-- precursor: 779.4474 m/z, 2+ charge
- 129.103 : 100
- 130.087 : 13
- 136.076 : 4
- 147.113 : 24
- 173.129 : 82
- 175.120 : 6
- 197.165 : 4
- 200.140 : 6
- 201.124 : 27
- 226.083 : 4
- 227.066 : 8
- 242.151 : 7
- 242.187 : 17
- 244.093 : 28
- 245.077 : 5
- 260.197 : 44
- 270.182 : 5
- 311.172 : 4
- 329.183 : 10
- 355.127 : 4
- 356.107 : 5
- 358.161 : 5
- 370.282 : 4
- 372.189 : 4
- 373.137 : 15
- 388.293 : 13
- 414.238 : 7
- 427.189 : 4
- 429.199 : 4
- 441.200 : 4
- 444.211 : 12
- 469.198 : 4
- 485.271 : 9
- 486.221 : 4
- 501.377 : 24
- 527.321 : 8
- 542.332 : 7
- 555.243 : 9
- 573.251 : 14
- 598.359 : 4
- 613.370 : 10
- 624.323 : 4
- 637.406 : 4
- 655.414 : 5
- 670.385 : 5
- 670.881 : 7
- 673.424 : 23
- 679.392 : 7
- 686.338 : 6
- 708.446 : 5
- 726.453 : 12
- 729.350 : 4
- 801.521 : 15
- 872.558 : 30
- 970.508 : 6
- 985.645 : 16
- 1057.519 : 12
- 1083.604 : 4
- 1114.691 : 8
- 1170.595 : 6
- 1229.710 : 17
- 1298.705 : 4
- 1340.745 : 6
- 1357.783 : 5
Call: SLQDEIAKGDIKLK
Estimated probability: 99%
Modified residues: none
Monoisotopic mass: 1556.8774 Da
Cleavages seen: 11 of 13
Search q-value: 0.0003
Source protein: OmpA-like domain-containing protein (NITMOv2_2507, A0A0K2GD97)
Location: 363-376
Neutral mass: 1556.880 Da
Explained peaks:
y1-H2O: 129.10
y1-NH3: 130.09
y1: 147.11
a2: 173.13
int AK: 200.14
b2: 201.12
int DE-H2O: 227.07
int LQ: 242.15
y2-H2O: 242.19
int QD: 244.09
int DE: 245.08
y2: 260.20
b3-H2O: 311.17
b3: 329.18
int QDE-H2O: 355.13
int DEI: 358.16
y3-H2O: 370.28
int AKGD: 372.19
int QDE: 373.14
y3: 388.29
int KGDI: 414.24
int DEIA: 429.20
b4: 444.21
int LQDE: 486.22
y4: 501.38
b5-H2O: 555.24
b5: 573.25
y6-H2O: 655.41
y12-H2O^2: 670.39
y12-NH3^2: 670.88
y6: 673.42
y12^2: 679.39
b6: 686.34
y7: 801.52
y8: 872.56
y9: 985.65
b10: 1057.52
y10: 1114.69
b11: 1170.60
y11: 1229.71
b12: 1298.71
y12-NH3: 1340.75
y12: 1357.78

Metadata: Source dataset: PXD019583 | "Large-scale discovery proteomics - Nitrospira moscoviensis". The sample material stems from Nitrospira moscoviensis. Sample conditions: strain: M-1; genome: NZ_CP011801.1; material: cells; medium: NOB mineral salts medium with nitrite; setting: membrane bioreactor, steady state; extract: membrane protein fraction (DDM solubilised). Digestion enzyme: trypsin. Acquisition instrument: Q Exactive.